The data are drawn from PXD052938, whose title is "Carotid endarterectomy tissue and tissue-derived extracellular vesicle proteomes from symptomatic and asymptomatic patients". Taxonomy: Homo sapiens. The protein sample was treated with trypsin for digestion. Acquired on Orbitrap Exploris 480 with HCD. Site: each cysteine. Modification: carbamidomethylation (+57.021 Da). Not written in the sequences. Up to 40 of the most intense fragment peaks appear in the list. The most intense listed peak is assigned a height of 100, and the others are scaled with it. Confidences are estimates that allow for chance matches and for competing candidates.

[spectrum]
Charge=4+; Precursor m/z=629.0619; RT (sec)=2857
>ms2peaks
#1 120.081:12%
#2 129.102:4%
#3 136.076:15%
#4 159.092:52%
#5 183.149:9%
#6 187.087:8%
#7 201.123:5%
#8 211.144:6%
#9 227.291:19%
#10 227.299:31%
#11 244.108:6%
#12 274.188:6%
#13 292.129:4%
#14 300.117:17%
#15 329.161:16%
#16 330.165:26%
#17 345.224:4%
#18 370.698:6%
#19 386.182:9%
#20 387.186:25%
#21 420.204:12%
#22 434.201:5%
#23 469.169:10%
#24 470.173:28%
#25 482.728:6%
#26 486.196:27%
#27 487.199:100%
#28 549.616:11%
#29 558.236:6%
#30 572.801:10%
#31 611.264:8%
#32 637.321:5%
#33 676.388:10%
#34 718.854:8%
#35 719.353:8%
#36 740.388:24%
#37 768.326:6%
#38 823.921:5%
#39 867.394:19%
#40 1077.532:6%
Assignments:
740.388	y6
370.698	y6 2+
572.801	y10 2+
637.321	y11 2+
718.854	y12 2+
823.921	y14 2+
549.616	y14 3+
768.326	b8
867.394	b9
434.201	b9 2+
482.728	b10 2+
1077.532	b11
676.388	y6-CH4SO
292.129	int. GYA
136.076	immonium Y
719.353	y12 2+ isotope
Match: SGDGVTHNVPIYEGYALPHAIM[Oxidation]R
P(correct): 80%
Other candidates: SGDGVTHNVPIYEGYALP[Oxidation]HAIMR 10%
The doubt is over which residue is modified.
Neutral mass: 2512.218 Da